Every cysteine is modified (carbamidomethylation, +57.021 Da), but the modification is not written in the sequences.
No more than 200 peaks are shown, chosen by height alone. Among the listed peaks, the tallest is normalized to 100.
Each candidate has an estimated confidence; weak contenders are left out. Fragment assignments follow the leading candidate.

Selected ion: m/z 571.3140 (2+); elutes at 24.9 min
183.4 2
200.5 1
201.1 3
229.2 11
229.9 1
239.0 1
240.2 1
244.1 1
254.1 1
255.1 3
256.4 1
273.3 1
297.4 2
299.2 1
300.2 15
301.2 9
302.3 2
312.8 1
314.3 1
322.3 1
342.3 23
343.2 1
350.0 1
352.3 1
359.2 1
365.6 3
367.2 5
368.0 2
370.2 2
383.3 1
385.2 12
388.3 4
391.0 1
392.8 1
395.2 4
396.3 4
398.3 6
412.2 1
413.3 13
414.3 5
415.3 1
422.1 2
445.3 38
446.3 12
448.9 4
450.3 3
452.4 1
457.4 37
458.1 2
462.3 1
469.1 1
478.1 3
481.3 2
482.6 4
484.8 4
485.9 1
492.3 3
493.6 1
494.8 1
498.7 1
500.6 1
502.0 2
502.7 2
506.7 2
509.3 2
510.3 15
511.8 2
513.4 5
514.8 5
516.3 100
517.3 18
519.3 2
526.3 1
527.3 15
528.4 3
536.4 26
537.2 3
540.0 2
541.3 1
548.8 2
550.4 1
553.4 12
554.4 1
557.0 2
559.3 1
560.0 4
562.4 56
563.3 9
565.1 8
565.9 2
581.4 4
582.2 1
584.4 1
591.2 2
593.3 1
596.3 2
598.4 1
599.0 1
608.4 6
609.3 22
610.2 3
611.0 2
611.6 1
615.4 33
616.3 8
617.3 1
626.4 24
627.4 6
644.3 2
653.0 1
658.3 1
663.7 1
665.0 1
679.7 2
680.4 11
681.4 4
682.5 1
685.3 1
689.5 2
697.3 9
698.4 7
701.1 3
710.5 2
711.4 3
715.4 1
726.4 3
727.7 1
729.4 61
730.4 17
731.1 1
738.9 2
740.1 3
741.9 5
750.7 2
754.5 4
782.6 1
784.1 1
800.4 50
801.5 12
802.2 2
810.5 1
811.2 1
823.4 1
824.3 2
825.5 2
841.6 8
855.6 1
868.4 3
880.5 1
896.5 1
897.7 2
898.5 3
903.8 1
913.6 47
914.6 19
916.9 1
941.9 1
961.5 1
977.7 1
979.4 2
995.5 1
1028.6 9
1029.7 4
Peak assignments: a2 201.1, b2 229.2, y3 301.2, b3 342.3, a4 385.2, y4 388.3, b4-H2O 395.2, b4 413.3, y5 445.3, y5 iso1 446.3, y10 2+ 457.4, b5-H2O 509.3, b5-NH3 510.3, y6 516.3, y6 iso1 517.3, b5 527.3, b5 iso1 528.4, parent-H2O 2+ 562.4, b6-H2O 608.4, b6-NH3 609.3, b6-NH3 iso1 610.2, y7 615.4, y7 iso1 616.3, b6 626.4, b6 iso1 627.4, b7-NH3 680.4, b7-NH3 iso1 681.4, b7 697.3, y8-H2O 711.4, y8 729.4, y8 iso1 730.4, b8 754.5, y9 800.4, y9 iso1 801.5, b9 841.6, b10 898.5, y10 913.6, y10 iso1 914.6, y11 1028.6, y11 iso1 1029.7
Best candidate: IDLANVAGSGPK
Chance of being right: 0.99
Runners-up: none close
PTMs: none
Monoisotopic mass: 1140.6139 Da
Error: -0.4 ppm
Bond coverage: 10 of 11
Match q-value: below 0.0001
Measured neutral mass: 1140.613 Da
Order not fixed by the main ion series: P11-K12

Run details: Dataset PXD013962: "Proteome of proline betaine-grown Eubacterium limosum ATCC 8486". The sample comes from Eubacterium limosum. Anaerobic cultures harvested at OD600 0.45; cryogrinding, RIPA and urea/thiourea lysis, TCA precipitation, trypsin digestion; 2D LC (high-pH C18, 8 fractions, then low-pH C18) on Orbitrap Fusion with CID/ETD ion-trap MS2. Sample details: strain: ATCC 8486; material: cells; medium: defined medium with 50 mM proline betaine; treatment: growth substrate proline betaine. Digestion was done with trypsin. What were the spectra measured on? Orbitrap Fusion. Fragment masses are of low resolution, good to about 0.5 m/z.